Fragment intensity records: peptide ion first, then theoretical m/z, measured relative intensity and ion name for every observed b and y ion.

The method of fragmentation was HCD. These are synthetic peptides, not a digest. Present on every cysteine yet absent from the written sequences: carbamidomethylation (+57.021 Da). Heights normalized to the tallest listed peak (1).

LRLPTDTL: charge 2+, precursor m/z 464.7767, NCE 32
mz 132.102 intensity 0.320 (y1)
mz 233.150 intensity 0.170 (y2)
mz 270.192 intensity 0.140 (b2)
mz 291.192 intensity 0.010 (b5(2+))
mz 348.706 intensity 0.020 (b6(2+))
mz 383.277 intensity 0.170 (b3)
mz 399.229 intensity 0.050 (b7(2+))
mz 480.329 intensity 0.020 (b4)
mz 546.277 intensity 0.020 (y5)
mz 581.377 intensity 0.180 (b5)
mz 659.361 intensity 0.010 (y6)
mz 696.404 intensity 1.000 (b6)
mz 797.452 intensity 0.260 (b7)
mz 815.462 intensity 0.020 (y7)

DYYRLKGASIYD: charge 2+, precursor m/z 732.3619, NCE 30
mz 279.098 intensity 0.190 (b2)
mz 297.108 intensity 1.000 (y2)
mz 410.192 intensity 0.050 (y3)
mz 484.253 intensity 0.110 (b8(2+))
mz 527.769 intensity 0.200 (b9(2+))
mz 584.311 intensity 0.340 (b10(2+))
mz 598.262 intensity 0.260 (b4)
mz 665.843 intensity 0.220 (b11(2+))
mz 674.848 intensity 0.440 (y11(2+))
mz 711.346 intensity 0.290 (b5)
mz 753.378 intensity 0.080 (y7)
mz 839.441 intensity 0.490 (b6)
mz 866.462 intensity 0.050 (y8)
mz 896.462 intensity 0.050 (b7)
mz 967.500 intensity 0.360 (b8)
mz 1054.532 intensity 0.230 (b9)
mz 1167.616 intensity 0.520 (b10)
mz 1185.626 intensity 0.050 (y10)

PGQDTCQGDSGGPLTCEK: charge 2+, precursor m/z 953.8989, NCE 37
mz 147.113 intensity 0.230 (y1)
mz 155.081 intensity 0.300 (b2)
mz 276.155 intensity 0.290 (y2)
mz 283.140 intensity 0.780 (b3)
mz 398.167 intensity 0.880 (b4)
mz 436.186 intensity 1.000 (y3)
mz 499.215 intensity 0.110 (b5)
mz 537.234 intensity 0.990 (y4)
mz 747.371 intensity 0.630 (y6)
mz 787.304 intensity 0.120 (b7)
mz 804.392 intensity 0.520 (y7)
mz 861.413 intensity 0.360 (y8)
mz 948.445 intensity 0.650 (y9)
mz 959.352 intensity 0.140 (b9)
mz 1063.472 intensity 0.190 (y10)
mz 1120.494 intensity 0.510 (y11)
mz 1160.427 intensity 0.120 (b12)
mz 1248.552 intensity 0.220 (y12)
mz 1408.583 intensity 0.170 (y13)
mz 1624.658 intensity 0.160 (y15)

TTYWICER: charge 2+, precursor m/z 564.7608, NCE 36
mz 175.119 intensity 0.130 (y1)
mz 203.103 intensity 0.190 (b2)
mz 304.162 intensity 0.050 (y2)
mz 366.166 intensity 0.020 (b3)
mz 464.192 intensity 0.360 (y3)
mz 552.245 intensity 0.010 (b4)
mz 577.276 intensity 0.880 (y4)
mz 763.356 intensity 1.000 (y5)
mz 926.419 intensity 0.750 (y6)
mz 1027.467 intensity 0.050 (y7)

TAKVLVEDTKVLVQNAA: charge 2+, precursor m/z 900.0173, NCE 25
mz 275.135 intensity 0.200 (y3)
mz 301.187 intensity 0.200 (b3)
mz 400.255 intensity 0.800 (b4)
mz 403.194 intensity 0.500 (y4)
mz 502.262 intensity 0.200 (y5)
mz 513.340 intensity 0.600 (b5)
mz 612.408 intensity 0.700 (b6)
mz 615.346 intensity 0.200 (y6)
mz 741.451 intensity 0.200 (b7)
mz 762.953 intensity 0.400 (b14(2+))
mz 813.975 intensity 0.200 (y15(2+))
mz 819.975 intensity 0.400 (b15(2+))
mz 842.509 intensity 0.100 (y8)
mz 855.493 intensity 1.000 (b16(2+))
mz 856.477 intensity 0.300 (b8)
mz 943.557 intensity 0.200 (y9)
mz 1058.584 intensity 0.200 (y10)
mz 1085.620 intensity 0.200 (b10)
mz 1184.688 intensity 0.300 (b11)
mz 1187.627 intensity 0.500 (y11)
mz 1286.695 intensity 0.400 (y12)
mz 1297.773 intensity 0.400 (b12)
mz 1396.841 intensity 0.600 (b13)
mz 1399.779 intensity 0.500 (y13)
mz 1498.848 intensity 0.200 (y14)
mz 1524.900 intensity 0.100 (b14)

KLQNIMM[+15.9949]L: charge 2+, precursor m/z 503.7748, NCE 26
mz 132.102 intensity 0.210 (y1)
mz 242.186 intensity 0.040 (b2)
mz 279.137 intensity 0.600 (y2)
mz 299.190 intensity 0.120 (b5(2+))
mz 364.710 intensity 0.240 (b6(2+))
mz 370.245 intensity 0.120 (b3)
mz 410.178 intensity 0.280 (y3)
mz 438.228 intensity 0.200 (b7(2+))
mz 484.288 intensity 0.070 (b4)
mz 523.262 intensity 0.030 (y4)
mz 597.372 intensity 0.690 (b5)
mz 637.305 intensity 0.040 (y5)
mz 728.412 intensity 1.000 (b6)
mz 765.363 intensity 0.020 (y6)
mz 875.448 intensity 0.360 (b7)

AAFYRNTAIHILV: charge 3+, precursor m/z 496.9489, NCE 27
mz 118.086 intensity 0.100 (y1)
mz 143.081 intensity 0.390 (b2)
mz 231.170 intensity 0.100 (y2)
mz 290.150 intensity 0.030 (b3)
mz 344.254 intensity 0.030 (y3)
mz 412.706 intensity 0.020 (b7(2+))
mz 481.313 intensity 0.090 (y4)
mz 518.817 intensity 0.040 (y9(2+))
mz 573.296 intensity 0.270 (b10(2+))
mz 594.397 intensity 0.050 (y5)
mz 600.348 intensity 0.310 (y10(2+))
mz 629.838 intensity 0.130 (b11(2+))
mz 673.883 intensity 1.000 (y11(2+))
mz 686.380 intensity 0.050 (b12(2+))
mz 709.401 intensity 0.250 (y12(2+))
mz 723.357 intensity 0.020 (b6)
mz 824.405 intensity 0.020 (b7)
mz 1008.526 intensity 0.050 (b9)